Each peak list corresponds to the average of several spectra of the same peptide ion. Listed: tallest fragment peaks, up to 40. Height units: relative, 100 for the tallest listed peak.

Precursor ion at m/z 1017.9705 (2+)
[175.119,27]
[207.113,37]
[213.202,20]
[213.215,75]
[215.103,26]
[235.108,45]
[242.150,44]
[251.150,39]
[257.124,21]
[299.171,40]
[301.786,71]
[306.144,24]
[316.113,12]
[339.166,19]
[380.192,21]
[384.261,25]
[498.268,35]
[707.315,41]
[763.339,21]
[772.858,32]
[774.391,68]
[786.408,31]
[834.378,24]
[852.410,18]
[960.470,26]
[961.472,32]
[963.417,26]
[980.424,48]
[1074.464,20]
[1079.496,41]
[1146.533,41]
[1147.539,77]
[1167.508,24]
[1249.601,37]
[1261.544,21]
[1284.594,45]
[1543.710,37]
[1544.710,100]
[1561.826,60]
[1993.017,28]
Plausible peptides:
1. LHGMNVEFGNAEQGGFEAK [60%]
2. none of these [40%]
Peak assignments:
* 251.150 = b2
* 763.339 = b7-H2O

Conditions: Organism: Escherichia coli. The method of fragmentation was HCD.